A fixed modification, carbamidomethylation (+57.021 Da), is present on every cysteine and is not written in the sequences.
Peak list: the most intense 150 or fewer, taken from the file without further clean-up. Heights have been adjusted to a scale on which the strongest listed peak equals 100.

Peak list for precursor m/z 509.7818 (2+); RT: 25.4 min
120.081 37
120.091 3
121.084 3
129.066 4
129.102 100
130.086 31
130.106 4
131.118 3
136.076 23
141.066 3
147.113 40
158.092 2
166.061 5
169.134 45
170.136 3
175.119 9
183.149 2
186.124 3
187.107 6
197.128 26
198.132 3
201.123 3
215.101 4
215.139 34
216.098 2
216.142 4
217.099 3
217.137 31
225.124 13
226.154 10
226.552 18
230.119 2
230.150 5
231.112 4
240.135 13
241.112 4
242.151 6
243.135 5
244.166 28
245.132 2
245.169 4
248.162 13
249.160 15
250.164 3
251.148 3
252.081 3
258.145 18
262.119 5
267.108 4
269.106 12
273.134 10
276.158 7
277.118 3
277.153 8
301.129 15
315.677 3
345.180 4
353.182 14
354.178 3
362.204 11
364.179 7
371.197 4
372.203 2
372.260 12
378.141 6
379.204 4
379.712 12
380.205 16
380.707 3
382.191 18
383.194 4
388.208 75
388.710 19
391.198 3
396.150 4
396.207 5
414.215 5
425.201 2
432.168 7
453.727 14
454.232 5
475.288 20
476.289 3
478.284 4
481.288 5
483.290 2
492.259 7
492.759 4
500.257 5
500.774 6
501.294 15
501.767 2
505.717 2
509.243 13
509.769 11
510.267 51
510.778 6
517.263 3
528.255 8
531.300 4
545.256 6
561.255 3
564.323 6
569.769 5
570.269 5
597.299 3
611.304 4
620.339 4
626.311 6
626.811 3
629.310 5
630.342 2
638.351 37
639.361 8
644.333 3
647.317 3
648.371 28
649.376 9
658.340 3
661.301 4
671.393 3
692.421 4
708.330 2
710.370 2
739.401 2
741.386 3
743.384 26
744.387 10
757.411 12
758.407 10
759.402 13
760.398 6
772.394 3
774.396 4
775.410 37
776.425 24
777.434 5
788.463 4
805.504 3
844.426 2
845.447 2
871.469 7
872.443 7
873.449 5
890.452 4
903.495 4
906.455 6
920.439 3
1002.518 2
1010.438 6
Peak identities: Imm-F (120.081), Imm-F iso1 (121.084), y1-H2O (129.102), y1-NH3 (130.086), y1-H2O iso1 (130.106), y1 (147.113), a2 (215.139), a2 iso1 (216.142), b2-H2O (225.124), y2-H2O (226.154), y4-H2O^2 (242.151), b2 (243.135), y2 (244.166), y2 iso1 (245.169), b3-H2O (353.182), b3 (371.197), b3 iso1 (372.203), y3 (372.260), b6-H2O^2 (379.204), y6-H2O^2 (379.712), y6-NH3^2 (380.205), y6-NH3^2 iso1 (380.707), b6^2 (388.208), b6^2 iso1 (388.710), y4-H2O (483.290), b4-H2O (500.257), precursor-H2O^2 (500.774), y4 (501.294), y5 (648.371), y5 iso1 (649.376), y6-NH3 (759.402), b6 (775.410), y6 (776.425), y6 iso1 (777.434), b7 (872.443), b7 iso1 (873.449)
Possible sequences:
- ELQFEKPK	0.99
Modified residues: none; Formula: C47H75N11O14; Cleavages seen: 6 of 7; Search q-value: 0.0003; Species: Fervidobacterium pennivorans; Order not shown by the fragments: E1-L2
Likely also present: LMHYLNTK/2 at m/z 510.27, with b2 (245.132), y2 (248.162), y3 (362.204), b3 (382.191), y4 (475.288), b4 (545.256), y5 (638.351), b5 (658.340), y7 (906.455)

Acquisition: The sample material stems from Fervidobacterium pennivorans DSM 9078. Recorded for this sample: strain: DSM 9078; genome: CP003260. Proteins were proteolysed with trypsin. Source instrument: Orbitrap Exploris 480.